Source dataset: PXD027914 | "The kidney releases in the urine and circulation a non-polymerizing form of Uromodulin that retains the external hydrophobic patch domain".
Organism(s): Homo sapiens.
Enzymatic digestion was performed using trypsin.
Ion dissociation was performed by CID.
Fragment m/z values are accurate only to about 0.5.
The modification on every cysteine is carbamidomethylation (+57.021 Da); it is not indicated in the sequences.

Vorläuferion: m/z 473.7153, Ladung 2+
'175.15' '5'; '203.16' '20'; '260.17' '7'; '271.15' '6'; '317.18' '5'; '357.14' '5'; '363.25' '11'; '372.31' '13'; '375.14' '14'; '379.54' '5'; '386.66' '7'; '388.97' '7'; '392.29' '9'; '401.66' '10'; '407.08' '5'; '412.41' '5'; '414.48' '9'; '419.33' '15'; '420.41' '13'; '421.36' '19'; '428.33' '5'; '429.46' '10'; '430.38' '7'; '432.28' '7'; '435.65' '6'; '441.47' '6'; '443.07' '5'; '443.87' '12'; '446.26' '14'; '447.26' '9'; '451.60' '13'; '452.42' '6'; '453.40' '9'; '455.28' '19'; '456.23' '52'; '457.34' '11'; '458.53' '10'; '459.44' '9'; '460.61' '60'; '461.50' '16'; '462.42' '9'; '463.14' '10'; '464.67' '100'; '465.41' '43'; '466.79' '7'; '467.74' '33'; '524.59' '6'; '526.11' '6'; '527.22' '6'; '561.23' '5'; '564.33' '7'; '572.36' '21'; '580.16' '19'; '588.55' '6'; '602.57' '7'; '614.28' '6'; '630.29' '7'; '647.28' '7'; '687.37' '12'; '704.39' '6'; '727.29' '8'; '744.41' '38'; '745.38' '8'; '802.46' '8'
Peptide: SGDDVRNPS
Est. probability: 99%
Close rivals: nothing close
Mods: none
Formula: C36H59N13O17
Calculated mass: 945.4152 Da
Matched intensity: 43%
Bonds covered: 5 of 8
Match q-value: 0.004
Species: Homo sapiens
Precursor neutral mass: 945.416 Da
Peak identities:
203.16	y(2)
260.17	b(3)
317.18	y(3)
357.14	b(4)-18
375.14	b(4)
401.66	y(7)^2
421.36	b(8)^2 or y(8)-18^2
446.26	a(5)
455.28	y(4)-18
456.23	b(5)-18 or y(4)-17
464.67	parent-18^2
572.36	y(5)
630.29	b(6)
687.37	y(6)
727.29	b(7)-17
744.41	b(7)
745.38	b(7) M+1
802.46	y(7)